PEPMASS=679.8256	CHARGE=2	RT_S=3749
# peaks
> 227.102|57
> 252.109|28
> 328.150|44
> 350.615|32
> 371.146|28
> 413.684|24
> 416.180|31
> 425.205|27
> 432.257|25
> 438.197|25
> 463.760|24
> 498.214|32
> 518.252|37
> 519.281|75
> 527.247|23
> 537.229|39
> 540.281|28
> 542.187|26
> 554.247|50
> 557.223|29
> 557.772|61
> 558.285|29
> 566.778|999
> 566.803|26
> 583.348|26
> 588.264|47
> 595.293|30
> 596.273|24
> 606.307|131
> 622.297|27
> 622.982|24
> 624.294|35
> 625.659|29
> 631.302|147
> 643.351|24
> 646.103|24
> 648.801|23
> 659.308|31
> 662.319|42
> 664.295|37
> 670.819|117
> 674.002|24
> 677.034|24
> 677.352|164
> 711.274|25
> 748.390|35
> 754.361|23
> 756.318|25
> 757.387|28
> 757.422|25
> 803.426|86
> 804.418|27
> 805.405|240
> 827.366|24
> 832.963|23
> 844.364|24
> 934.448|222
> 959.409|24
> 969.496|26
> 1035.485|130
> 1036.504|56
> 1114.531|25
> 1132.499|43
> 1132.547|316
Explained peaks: 519.281 y5 | 606.307 y6 | 677.352 y7 | 748.390 y8 | 805.405 y9 | 934.448 y10 | 1035.485 y11 | 518.252 y11(2+) | 1132.547 y12 | 566.778 y12(2+) | 631.302 y13(2+) | 227.102 b2 | 425.205 b4 | 554.247 b5 | 1114.531 y12-H2O | 557.772 y12-H2O(2+) | 622.297 y13-H2O(2+) | 664.295 b7-H2O | 670.819 precursor-H2O(2+) | 328.150 EPT internal | 527.247 PTEGAA internal
Likeliest peptide: PEPTEGAASETAAK (prob. 99%)
Monoisotopic mass: 1357.6361 Da; Bond coverage: 9 of 13; Cleavage: one end was not made by the enzyme; Order not fixed by the main ion series: E10-K14

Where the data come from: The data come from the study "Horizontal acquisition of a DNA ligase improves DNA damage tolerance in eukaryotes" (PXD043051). The biological material was derived from Adineta vaga. The sample: material: whole animal soluble protein extract. Protein cleavage by trypsin. MS/MS acquired on timsTOF Pro.